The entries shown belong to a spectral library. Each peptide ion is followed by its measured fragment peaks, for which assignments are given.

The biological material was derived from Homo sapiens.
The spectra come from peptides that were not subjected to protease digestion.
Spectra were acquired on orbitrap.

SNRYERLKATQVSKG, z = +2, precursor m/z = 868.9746
129.102|3
204.134|1 [y2]
216.135|1
291.167|1 [y3]
358.184|1 [b3]
650.289|1 [b5]
767.409|1 [b13(2+)]
846.963|2
851.461|2
851.951|1
853.969|2
860.462|8 [p-NH3(2+)]
902.448|1 [b7-NH3]
919.472|1 [b7]
1030.543|2 [b8-NH3]
1087.659|1 [y10]
1101.583|1 [b9-NH3]
1201.629|2
1219.653|2 [b10]
1236.683|1
1302.688|1
1319.719|2 [a11]
1330.686|2 [b11-NH3]
1347.713|3 [b11]
1379.766|2 [y12]
1401.762|3
1418.788|6 [a12]
1429.756|2 [b12-NH3]
1446.784|2 [b12]
1505.816|1
1515.802|1 [b13-H2O]
1550.836|2
1644.882|4 [b14-NH3]
1661.908|13 [b14]
1675.898|1
1693.923|2
1718.913|10
1736.941|100 [p]
Confidence: firm